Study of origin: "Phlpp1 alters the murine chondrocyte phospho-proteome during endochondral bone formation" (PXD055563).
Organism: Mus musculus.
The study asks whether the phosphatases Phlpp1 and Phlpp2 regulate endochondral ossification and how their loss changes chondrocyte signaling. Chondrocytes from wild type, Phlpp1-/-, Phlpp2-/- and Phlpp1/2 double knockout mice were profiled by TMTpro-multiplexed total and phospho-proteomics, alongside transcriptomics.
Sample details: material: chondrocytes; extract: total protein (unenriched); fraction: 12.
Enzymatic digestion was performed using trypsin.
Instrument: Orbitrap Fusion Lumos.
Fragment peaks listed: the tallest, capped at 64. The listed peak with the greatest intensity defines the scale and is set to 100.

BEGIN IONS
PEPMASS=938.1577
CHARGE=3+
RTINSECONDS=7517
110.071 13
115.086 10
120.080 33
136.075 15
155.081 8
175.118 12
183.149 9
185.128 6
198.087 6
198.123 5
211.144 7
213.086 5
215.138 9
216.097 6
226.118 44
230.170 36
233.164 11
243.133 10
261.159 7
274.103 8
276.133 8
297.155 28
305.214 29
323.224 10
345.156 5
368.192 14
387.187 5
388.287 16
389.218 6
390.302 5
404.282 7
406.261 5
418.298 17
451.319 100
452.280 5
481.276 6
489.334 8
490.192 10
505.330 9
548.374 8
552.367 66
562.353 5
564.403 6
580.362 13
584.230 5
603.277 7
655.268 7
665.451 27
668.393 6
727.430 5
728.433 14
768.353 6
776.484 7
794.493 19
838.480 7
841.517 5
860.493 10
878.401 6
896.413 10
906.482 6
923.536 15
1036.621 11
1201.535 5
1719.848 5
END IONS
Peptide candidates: {"LFQSFSDALIDGDPQAALEELTK(+304.21)": 0.90}
Modified residues: a TMTpro tag on K23; Chemical formula: C120[13C]7H199N27[15N]2O42; Calculated monoisotopic mass: 2811.4503 Da; Precursor error: +0.3 ppm; Matched intensity: 49%; Source protein: Protein SGT1 homolog (Sugt1, Q9CX34); Organism: Mus musculus; Measured neutral mass: 2811.451 Da; Order taken from the database: L1-F2, S4-A8, L9-A17
Assigned peaks: y1 451.319, y2 552.367, y3 665.451, y4 794.493, y5 923.536, y6 1036.621, b2 261.159, b3 389.218, b8 896.413, y4-H2O 776.484, b8-H2O 878.401, a2 233.164, int. SDA 274.103, int. PQA 297.155, int. PQAA 368.192, int. SDAL 387.187, int. PQAAL 481.276, Imm-F 120.080, intact tag 305.214